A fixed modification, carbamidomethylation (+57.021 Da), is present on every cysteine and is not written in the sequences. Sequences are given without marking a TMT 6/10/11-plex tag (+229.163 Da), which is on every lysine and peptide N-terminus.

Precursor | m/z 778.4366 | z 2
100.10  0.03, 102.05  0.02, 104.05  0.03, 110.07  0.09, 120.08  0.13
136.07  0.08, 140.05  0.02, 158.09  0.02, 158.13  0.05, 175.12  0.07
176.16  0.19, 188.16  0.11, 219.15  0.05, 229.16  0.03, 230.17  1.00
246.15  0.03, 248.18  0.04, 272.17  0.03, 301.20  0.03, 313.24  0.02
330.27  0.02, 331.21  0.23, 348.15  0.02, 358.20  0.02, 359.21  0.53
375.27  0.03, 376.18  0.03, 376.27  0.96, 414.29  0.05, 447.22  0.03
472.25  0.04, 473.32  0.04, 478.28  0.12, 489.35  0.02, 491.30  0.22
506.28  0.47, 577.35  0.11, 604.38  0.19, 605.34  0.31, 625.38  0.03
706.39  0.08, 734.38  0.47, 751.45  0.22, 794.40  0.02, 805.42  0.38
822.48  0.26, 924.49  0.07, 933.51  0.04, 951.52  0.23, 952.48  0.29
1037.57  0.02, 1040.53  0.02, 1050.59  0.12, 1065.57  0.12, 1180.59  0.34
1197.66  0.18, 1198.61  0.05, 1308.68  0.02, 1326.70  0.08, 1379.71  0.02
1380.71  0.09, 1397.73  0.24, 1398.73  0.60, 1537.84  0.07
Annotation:
y1: 376.27
y2: 491.30
y3: 604.38
y4: 751.45
y5: 822.48
y6: 951.52
y7: 1050.59
y8: 1197.66
b1: 359.21
b2: 506.28
b3: 605.34
b4: 734.38
b5: 805.42
b6: 952.48
b7: 1065.57
b8: 1180.59
y6-H2O: 933.51
a1: 331.21
a2: 478.28
a3: 577.35
a4: 706.39
a6: 924.49
a7: 1037.57
int Q(deam)AF: 348.15
int FVQ(deam): 376.18
int FVQ(deam)A: 447.22
immonium E: 102.05
immonium F: 120.08
cleaved tag: 230.17
Possible peptides:
1) EFVQ(deam)AFLDK (confidence 0.99)
Modified residues: deamidation on Q4
Elemental formula: C68[13C]8H116N12[15N]2O20
Calculated mass: 1554.8699 Da
Mass error: -7.3 ppm
Bond coverage: 8 of 8
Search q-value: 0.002
Precursor neutral mass: 1554.859 Da

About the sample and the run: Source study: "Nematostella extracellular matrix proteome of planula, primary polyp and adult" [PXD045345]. Sample from Nematostella vectensis. The sample: material: decellularized mesoglea (extracellular matrix). The peptides result from digestion with trypsin. Measured on Q Exactive.